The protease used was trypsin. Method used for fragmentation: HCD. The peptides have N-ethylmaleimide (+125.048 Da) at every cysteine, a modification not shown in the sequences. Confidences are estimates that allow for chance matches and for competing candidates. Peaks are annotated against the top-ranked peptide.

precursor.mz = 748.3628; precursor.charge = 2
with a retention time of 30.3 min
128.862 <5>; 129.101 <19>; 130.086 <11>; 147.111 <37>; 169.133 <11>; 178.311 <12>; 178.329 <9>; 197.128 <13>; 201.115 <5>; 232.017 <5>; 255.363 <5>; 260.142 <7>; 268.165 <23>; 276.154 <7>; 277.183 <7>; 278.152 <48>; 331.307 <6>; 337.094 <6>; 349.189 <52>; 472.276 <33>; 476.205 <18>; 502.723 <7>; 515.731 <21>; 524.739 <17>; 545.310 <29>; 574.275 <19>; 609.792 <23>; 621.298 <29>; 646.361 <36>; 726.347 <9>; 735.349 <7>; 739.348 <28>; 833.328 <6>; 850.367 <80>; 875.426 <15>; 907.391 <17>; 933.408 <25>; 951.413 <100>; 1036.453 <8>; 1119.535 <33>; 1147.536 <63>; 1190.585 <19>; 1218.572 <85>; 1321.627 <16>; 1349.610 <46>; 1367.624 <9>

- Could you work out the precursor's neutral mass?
  Using (m/z − 1.00728) × 2, the mass is 1494.711 Da.

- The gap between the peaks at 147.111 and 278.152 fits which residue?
  The gap equals 131.041 and corresponds to methionine (M), which has a residue mass of 131.040.

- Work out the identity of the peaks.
  y1 +K: 147.111
y2 +M: 278.152
y3 +A: 349.189
y5 +PV: 545.310
y6 +T: 646.361
y8 +ND: 875.426
b5: 621.298
b6 +N: 735.349
b7 +D: 850.367
b8 +T: 951.413
b8²⁺: 476.205
b9²⁺ +P: 524.739
b10 +V: 1147.536
b10²⁺: 574.275
b11 +A: 1218.572
b11²⁺: 609.792
b12 +M: 1349.610
y1-H2O: 129.101
y1-NH3: 130.086
y2-H2O: 260.142
b8-H2O: 933.408
b9-H2O²⁺: 515.731
a10: 1119.535
prec-H2O²⁺: 739.348
int(PV-CO): 169.133
int(PV): 197.128
int(PVA): 268.165

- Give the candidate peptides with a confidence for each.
  RVYSN[Deamidated]NDTPVAMK
Chance of being right: 98%